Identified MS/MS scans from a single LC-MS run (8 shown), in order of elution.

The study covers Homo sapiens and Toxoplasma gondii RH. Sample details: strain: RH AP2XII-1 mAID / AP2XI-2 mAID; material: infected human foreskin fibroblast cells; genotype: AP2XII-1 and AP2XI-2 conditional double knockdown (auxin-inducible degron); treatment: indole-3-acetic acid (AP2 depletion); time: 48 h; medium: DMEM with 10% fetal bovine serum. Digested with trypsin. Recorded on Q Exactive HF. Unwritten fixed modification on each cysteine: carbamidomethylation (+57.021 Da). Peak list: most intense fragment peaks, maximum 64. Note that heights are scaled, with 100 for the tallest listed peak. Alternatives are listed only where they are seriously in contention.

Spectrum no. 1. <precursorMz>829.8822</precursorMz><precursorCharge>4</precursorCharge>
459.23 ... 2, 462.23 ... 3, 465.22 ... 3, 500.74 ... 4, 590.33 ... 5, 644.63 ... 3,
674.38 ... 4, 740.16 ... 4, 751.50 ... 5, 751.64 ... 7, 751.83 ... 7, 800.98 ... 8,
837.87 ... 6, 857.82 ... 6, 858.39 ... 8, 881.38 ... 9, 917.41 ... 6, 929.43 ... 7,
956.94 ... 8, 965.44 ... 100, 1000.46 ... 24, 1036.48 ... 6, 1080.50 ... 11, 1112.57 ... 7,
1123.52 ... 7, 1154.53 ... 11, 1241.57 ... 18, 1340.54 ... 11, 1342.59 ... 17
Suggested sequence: AKQDAESGAAAASSAAPASSSSATSSSSSTDKGTER
Chance of being right: 0.90
Could also be: none found
Precursor mass error: +1.9 ppm
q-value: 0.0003
Assigned peaks:
965.44  y20^2
1000.46  b11
1241.57  y12
1342.59  y13
1154.53  y11
881.38  y18^2
956.94  y20-17^2
858.39  b9
929.43  b10
1123.52  y24^2
837.87  y17^2
1036.48  y22^2
590.33  y5
500.74  b11^2
462.23  y4
465.22  b10^2

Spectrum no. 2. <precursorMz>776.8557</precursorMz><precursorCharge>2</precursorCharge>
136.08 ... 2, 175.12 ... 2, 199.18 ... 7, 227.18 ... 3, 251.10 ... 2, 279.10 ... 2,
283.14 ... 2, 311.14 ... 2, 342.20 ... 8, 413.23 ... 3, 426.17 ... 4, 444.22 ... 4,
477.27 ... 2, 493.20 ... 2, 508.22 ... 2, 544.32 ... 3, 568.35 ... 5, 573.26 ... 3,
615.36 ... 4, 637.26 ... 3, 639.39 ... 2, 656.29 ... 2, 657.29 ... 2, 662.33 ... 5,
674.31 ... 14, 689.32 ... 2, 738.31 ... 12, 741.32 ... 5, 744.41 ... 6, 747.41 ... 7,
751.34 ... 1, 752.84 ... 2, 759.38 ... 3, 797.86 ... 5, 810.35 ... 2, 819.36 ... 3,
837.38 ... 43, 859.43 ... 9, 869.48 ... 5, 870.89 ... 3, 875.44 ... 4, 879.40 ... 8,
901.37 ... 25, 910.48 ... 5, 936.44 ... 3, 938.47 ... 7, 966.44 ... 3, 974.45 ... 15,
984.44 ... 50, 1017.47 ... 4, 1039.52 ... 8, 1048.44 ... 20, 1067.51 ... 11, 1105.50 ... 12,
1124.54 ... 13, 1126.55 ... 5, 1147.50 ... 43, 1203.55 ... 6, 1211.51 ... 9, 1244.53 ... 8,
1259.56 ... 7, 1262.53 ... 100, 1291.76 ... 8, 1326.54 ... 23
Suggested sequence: LIDYFYTEM[+15.9949]GER
Chance of being right: 0.99
Could also be: none found
Precursor mass error: +3.4 ppm
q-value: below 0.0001
Assigned peaks:
1262.53  y10-64
984.44  y8-64
837.38  y7-64
1147.50  y9-64
901.37  y7
1326.54  y10
1048.44  y8
674.31  y6-64
738.31  y6
1211.51  y9
342.20  b3
199.18  a2
444.22  y4-64
573.26  y5-64
637.26  y5
227.18  b2
136.08  imm(Y)
175.12  y1
508.22  y4
Probable co-eluting peptide: YRVENLYEGPMDDEAAQGIR [z=3] - y5 544.32, y6 615.36, b5 662.33, y7 744.41, y8 859.43, y9 974.45, b8 1067.51, y10 1105.50, b9 1124.54, y12 1259.56

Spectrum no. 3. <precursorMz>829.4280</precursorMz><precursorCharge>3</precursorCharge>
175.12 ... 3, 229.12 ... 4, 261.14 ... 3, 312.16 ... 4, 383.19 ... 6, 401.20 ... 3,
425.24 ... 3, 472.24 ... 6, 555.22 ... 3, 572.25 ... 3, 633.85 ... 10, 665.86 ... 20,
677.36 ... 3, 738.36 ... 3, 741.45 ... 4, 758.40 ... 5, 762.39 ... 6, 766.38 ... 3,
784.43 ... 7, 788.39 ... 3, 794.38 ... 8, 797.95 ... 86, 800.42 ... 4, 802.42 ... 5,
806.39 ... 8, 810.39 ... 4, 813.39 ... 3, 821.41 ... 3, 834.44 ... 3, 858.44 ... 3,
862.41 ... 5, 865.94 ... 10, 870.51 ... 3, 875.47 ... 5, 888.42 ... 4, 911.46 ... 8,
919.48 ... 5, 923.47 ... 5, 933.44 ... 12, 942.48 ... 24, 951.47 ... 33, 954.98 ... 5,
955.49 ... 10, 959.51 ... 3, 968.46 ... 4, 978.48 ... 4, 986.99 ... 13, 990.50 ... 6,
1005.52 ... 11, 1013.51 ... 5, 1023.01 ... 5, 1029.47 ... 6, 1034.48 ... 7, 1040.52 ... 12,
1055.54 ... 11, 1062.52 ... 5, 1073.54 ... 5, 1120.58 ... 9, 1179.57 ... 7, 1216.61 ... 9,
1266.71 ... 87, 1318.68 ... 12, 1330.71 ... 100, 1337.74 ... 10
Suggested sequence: IDLTAAGNAGSNAPLDAEKEM[+15.9949]LLR
Chance of being right: 0.90
Could also be: none found
Precursor mass error: +5.6 ppm
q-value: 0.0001
Assigned peaks:
1330.71  y11
1266.71  y11-64
951.47  y18^2
942.48  y18-18^2
665.86  y11^2
986.99  y19^2
1005.52  y8
865.94  y16^2
633.85  y11-64^2
1337.74  y12-64
1216.61  y10-17
1120.58  y9
1034.48  b21-18^2
758.40  y13^2
1013.51  y20-18^2
919.48  y18-64^2
810.39  b9-17
978.48  y19-17^2
229.12  b2
870.51  y7-64
401.20  int DLTA
677.36  y5
425.24  b4-18
821.41  y15-18^2
175.12  y1

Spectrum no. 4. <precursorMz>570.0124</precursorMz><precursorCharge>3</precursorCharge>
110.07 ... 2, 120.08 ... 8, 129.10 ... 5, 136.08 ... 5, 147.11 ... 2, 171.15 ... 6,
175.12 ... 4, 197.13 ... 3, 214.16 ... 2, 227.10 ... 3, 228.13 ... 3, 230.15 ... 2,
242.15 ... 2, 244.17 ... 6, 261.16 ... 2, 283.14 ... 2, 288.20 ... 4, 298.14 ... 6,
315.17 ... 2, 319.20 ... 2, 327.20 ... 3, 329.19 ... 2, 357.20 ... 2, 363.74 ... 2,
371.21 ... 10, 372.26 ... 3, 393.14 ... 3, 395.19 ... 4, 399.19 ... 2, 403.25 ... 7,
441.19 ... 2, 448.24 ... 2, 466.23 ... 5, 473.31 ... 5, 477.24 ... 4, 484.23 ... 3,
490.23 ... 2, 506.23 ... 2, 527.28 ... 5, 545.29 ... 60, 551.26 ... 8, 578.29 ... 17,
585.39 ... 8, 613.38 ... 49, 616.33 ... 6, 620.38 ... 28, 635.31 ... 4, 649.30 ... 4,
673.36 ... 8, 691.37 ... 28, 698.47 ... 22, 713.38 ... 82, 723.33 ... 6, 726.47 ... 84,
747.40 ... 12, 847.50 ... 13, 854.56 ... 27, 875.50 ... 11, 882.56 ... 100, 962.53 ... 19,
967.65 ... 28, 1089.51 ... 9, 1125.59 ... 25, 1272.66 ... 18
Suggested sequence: RVFPILVGLPAPEATK
Chance of being right: 0.99
Could also be: none found
Precursor mass error: +4.1 ppm
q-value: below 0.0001
Assigned peaks:
882.56  b8
726.47  b6
713.38  y7
545.29  y5
613.38  b5
854.56  a8
698.47  a6
585.39  a5
120.08  imm(F)
403.25  b3
298.14  int APE
616.33  y6
129.10  y1-18
527.28  y5-18
466.23  int PAPEA
395.19  int PAPE
227.10  int PE
399.19  int PEAT
147.11  y1
319.20  y3
357.20  y7^2
363.74  b6^2
448.24  y4
230.15  y2-18

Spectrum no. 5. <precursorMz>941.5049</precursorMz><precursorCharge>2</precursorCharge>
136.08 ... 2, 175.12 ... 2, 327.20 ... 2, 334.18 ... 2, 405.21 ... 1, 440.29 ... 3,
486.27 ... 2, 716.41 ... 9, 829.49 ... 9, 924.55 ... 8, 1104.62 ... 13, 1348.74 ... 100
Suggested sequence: AVYAEPFFQLGQVAVSR
Chance of being right: 0.90
Could also be: none found
Precursor mass error: +8.9 ppm
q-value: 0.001
Assigned peaks:
1348.74  y12
1104.62  y10
829.49  y8
716.41  y7
334.18  b3
136.08  imm(Y)
175.12  y1
405.21  b4

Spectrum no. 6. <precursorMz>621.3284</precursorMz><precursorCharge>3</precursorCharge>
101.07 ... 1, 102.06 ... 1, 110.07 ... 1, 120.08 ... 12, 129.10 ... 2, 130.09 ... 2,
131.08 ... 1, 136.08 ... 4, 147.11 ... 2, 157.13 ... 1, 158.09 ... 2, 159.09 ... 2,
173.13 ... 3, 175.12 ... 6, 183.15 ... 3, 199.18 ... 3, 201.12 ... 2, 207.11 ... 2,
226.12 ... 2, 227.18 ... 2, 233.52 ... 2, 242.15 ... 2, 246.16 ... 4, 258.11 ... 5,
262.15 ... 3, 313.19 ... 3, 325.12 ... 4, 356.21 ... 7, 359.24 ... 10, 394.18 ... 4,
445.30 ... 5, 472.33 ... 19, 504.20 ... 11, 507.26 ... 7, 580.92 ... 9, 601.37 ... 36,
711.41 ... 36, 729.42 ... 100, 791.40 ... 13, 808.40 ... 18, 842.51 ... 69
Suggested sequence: ASESFEQQLLQEILAR
Chance of being right: 0.90
Could also be: none found
Precursor mass error: +2.8 ppm
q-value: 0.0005
Assigned peaks:
729.42  y6
842.51  y7
711.41  y6-18
601.37  y5
472.33  y4
120.08  imm(F)
359.24  y3
356.21  y6-18^2
175.12  y1
258.11  int EQ
246.16  y2
199.18  int LL-28
227.18  int LL
242.15  int QL
158.09  y1-17
102.06  imm(E)
131.08  a2
101.07  imm(Q)

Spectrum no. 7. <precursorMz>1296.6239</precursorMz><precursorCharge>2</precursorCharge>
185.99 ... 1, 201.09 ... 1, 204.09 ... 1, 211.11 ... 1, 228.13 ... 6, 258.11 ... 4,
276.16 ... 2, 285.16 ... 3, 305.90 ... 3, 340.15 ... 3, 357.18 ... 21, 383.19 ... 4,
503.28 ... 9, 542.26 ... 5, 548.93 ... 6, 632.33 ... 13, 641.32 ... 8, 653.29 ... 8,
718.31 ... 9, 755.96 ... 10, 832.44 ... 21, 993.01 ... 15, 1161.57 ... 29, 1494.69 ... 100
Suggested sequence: VQEVNAGAETVADFAEETVENLEK
Chance of being right: 0.90
Could also be: none found
Precursor mass error: +3.6 ppm
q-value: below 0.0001
Assigned peaks:
1494.69  y13
1161.57  y10
832.44  y7
357.18  b3
632.33  y5
503.28  y4
641.32  b6
228.13  b2
258.11  int QE
285.16  int VNA
340.15  b3-17
276.16  y2
211.11  b2-17
201.09  int AE

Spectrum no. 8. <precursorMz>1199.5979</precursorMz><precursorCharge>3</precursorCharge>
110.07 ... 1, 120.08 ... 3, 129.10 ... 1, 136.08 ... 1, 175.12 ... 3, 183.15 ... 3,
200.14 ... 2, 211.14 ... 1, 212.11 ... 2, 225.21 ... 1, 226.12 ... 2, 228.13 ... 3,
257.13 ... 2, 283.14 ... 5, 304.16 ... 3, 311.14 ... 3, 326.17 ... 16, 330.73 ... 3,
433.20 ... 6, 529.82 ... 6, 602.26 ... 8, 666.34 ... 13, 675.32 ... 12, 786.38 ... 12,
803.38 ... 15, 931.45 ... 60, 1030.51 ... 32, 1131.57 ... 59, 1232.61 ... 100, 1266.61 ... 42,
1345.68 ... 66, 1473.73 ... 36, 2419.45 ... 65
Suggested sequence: NLFSQIEELHSALANAQEQQLTTVQQLEEER
Chance of being right: 0.90
Could also be: none found
Precursor mass error: -1.0 ppm
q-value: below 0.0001
Assigned peaks:
1232.61  y10
1345.68  y11
931.45  y7
1131.57  y9
1473.73  y12
1030.51  y8
803.38  y6
675.32  y5
433.20  y3
304.16  y2
175.12  y1
120.08  imm(F)
228.13  b2
200.14  a2
110.07  imm(H)